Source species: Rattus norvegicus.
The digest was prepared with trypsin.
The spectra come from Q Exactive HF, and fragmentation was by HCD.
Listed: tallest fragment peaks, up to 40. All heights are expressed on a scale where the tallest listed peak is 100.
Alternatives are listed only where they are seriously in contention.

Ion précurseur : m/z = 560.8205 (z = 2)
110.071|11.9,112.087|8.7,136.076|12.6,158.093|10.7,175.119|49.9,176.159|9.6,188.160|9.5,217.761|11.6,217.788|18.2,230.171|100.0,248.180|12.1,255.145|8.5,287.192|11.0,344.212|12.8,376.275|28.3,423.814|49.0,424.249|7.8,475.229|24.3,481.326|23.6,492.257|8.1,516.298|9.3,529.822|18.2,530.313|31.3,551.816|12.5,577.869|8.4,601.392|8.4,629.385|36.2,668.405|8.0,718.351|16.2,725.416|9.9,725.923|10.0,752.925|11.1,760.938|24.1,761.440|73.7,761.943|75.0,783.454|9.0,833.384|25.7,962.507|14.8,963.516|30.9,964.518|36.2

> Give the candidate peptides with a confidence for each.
{"(tmt)-GTAAVPGYR": "firm"}

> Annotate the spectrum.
{"imm. R-NH3": 112.087, "imm. Y": 136.076, "y1-NH3+": 158.093, "y1+": 175.119, "intact tag": 230.171, "b1+": 287.192, "y4-NH3+": 475.229, "y4+": 492.257, "b4+": 530.313, "precursor-H2O++": 551.816, "a5+": 601.392, "b5+": 629.385, "b7+": 783.454}

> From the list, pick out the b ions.
b1, b4, b5 and b7.

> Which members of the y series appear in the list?
y1 and y4.

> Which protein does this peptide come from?
KH domain-containing, RNA-binding, signal transduction-associated protein 2 (Khdrbs2, Q920F3), residues 249 to 257.

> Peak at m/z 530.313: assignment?
m/z 530.313 corresponds to b4+, i.e. the first 4 residues (GTAA), charge 1+.